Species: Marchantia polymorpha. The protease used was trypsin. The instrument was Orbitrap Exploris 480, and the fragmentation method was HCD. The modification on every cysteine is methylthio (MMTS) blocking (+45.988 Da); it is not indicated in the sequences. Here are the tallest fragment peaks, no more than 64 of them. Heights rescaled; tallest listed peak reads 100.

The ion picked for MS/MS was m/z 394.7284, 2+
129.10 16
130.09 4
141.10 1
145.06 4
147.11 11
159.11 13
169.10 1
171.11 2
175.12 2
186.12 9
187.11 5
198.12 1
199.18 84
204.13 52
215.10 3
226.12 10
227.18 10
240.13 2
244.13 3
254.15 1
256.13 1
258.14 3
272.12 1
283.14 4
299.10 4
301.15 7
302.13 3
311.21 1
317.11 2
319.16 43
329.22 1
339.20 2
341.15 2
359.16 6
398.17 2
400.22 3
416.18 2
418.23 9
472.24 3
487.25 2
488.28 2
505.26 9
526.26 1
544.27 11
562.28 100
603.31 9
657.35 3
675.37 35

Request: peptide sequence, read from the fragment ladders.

Precursor m/z = 394.7284, charge = 2+, neutral mass = 787.442 Da.

y ladder from the C-terminus, baseline water + proton = 19.018:
y1 147.11: +128.09 = K
y2 204.13: +57.02 = G
y3 319.16: +115.03 = D
y4 418.23: +99.07 = V
y5 505.26: +87.03 = S
y6 562.28: +57.02 = G
y7 675.37: +113.09 = L/I
Step from the last y ion to MH+: 113.08 = L/I

Answer: the peptide is IIGSVDGK, with calculated mass 787.444 Da. Telling L from I takes more than these masses.

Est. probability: 99%
Annotated peaks:
  129.10 y1-H2O+
  130.09 y1-NH3+
  145.06 int(GS)
  147.11 y1+
  171.11 int(IG)
  186.12 y2-H2O+
  187.11 y2-NH3+
  199.18 a2+
  204.13 y2+
  215.10 int(VD)
  227.18 b2+
  240.13 int(IGS-H2O)
  244.13 y5-H2O++
  258.14 int(IGS)
  272.12 int(VDG)
  301.15 y3-H2O+
  302.13 y3-NH3+
  319.16 y3+
  359.16 int(GSVD)
  400.22 y4-H2O+
  418.23 y4+
  487.25 y5-H2O+
  505.26 y5+
  544.27 y6-H2O+
  562.28 y6+
  657.35 y7-H2O+
  675.37 y7+